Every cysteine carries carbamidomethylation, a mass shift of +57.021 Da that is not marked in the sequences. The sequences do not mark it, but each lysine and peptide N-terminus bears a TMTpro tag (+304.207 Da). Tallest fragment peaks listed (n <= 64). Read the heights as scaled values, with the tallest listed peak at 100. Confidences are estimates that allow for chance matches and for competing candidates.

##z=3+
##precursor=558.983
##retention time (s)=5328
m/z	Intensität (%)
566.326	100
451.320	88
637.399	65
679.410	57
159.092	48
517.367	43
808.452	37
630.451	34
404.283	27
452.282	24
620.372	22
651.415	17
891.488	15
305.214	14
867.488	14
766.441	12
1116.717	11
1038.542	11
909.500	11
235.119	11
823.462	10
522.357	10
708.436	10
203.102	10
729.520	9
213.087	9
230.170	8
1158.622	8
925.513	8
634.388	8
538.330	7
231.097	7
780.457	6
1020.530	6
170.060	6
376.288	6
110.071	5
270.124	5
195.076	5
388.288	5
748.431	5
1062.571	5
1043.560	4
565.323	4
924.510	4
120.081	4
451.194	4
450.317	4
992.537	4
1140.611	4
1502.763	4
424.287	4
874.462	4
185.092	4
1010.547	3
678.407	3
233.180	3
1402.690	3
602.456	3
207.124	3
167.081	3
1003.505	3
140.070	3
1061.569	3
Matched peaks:
- 451.32: y1
- 637.40: y2
- 766.44: y3
- 867.49: y4
- 452.28: b1
- 566.33: b2
- 679.41: b3
- 808.45: b4
- 909.50: b5
- 1038.54: b6
- 620.37: y2-NH3
- 748.43: y3-H2O
- 891.49: b5-H2O
- 1020.53: b6-H2O
- 424.29: a1
- 538.33: a2
- 651.42: a3
- 780.46: a4
- 1010.55: a6
- 203.10: int. ET-CO
- 213.09: int. ET-H2O
- 231.10: int. ET
- 120.08: F immonium
- 159.09: W immonium
- 305.21: whole tag
Assignment: FNLETEWK - 99%
Monoisotopic mass: 1673.9274 Da
Matched intensity: 66%
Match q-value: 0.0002
Protein: Dynamin-like GTPase OPA1, mitochondrial (Opa1, Q2TA68)
Protein positions: 572-579
Species: Rattus norvegicus
Observed mass: 1673.927 Da
Stretches of unproven order: none

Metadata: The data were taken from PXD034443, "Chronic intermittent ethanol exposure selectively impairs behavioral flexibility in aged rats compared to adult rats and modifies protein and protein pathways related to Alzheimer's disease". The sample analysed here came from Rattus norvegicus. Experimental condition: material: hippocampus; time: young adult (8 weeks old at start); tmt mix: ethanol gavage and water gavage rats; fraction: 8. Digest: trypsin. MS/MS acquired on Q Exactive HF.